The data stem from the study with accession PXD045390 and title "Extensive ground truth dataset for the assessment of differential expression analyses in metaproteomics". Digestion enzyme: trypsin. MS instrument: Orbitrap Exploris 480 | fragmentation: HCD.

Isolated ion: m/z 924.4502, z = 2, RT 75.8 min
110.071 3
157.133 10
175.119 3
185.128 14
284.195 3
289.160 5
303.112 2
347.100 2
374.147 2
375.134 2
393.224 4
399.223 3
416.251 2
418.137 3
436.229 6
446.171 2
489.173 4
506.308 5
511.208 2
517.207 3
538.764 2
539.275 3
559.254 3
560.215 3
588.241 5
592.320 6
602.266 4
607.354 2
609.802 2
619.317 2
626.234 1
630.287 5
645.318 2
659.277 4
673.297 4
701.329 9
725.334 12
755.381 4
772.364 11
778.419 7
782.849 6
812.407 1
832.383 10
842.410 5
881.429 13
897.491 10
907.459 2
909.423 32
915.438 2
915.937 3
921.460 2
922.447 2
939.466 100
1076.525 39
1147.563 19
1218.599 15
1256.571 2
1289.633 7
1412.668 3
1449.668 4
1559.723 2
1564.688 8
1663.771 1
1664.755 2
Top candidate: AIVDC[Carbamidomethyl]AAAHPSYGVFGGR
Confidence: firm, 99%
PTMs: carbamidomethylation on C5; Formula: C81H122N24O24S; Explained intensity: 85%; Bonds covered: 14 of 17; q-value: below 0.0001; Measured neutral mass: 1846.886 Da; Order not fixed by the main ion series: A1-I2, G13-V14
Peaks accounted for: 175.119 -> y(1); 289.160 -> y(3); 436.229 -> y(4); 592.320 -> y(6); 755.381 -> y(7); 842.410 -> y(8); 939.466 -> y(9); 1076.525 -> y(10); 538.764 -> y(10)++; 1147.563 -> y(11); 1218.599 -> y(12); 609.802 -> y(12)++; 1289.633 -> y(13); 645.318 -> y(13)++; 1449.668 -> y(14); 725.334 -> y(14)++; 1564.688 -> y(15); 782.849 -> y(15)++; 1663.771 -> y(16); 832.383 -> y(16)++; 185.128 -> b(2); 284.195 -> b(3); 399.223 -> b(4); 559.254 -> b(5); 630.287 -> b(6); 701.329 -> b(7); 772.364 -> b(8); 909.423 -> b(9); 1256.571 -> b(12); 1412.668 -> b(14); 1559.723 -> b(15); 921.460 -> y(9)-H2O; 922.447 -> y(9)-NH3; 157.133 -> a(2); 881.429 -> a(9); 915.438 -> precursor-H2O++; 915.937 -> precursor-NH3++; 303.112 -> int C[Carbamidomethyl]AA; 347.100 -> int DC[Carbamidomethyl]A; 374.147 -> int C[Carbamidomethyl]AAA; 375.134 -> int VDC[Carbamidomethyl]; 418.137 -> int DC[Carbamidomethyl]AA; 446.171 -> int VDC[Carbamidomethyl]A; 110.071 -> imm H